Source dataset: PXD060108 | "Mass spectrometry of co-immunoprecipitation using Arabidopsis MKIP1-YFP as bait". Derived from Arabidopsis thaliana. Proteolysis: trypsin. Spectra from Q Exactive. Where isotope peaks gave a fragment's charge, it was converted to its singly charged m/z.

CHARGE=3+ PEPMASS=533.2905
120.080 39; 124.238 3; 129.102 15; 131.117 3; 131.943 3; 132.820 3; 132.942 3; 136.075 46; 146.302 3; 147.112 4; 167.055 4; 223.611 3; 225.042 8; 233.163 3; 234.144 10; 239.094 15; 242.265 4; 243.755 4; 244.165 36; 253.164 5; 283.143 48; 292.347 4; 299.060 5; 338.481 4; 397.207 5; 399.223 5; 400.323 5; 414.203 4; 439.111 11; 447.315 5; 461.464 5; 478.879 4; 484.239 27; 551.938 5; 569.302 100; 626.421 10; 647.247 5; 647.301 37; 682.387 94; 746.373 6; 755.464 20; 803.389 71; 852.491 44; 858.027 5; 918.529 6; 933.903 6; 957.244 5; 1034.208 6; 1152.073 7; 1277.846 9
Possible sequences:
- LRPSDLLGVYSYSK (99%)
Mods: none; Calculated monoisotopic mass: 1596.8512 Da; Error: -0.9 ppm; Intensity explained: 60%; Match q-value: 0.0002; Neutral mass: 1596.850 Da
What each peak is:
- 129.102: y1-H2O
- 136.075: immonium Y
- 147.112: y1
- 234.144: y2
- 253.164: b2-NH3
- 397.207: y3
- 399.223: internal DLLG
- 484.239: y4
- 569.302: b5
- 647.301: y5
- 682.387: b6
- 746.373: y6
- 803.389: y7
- 852.491: b8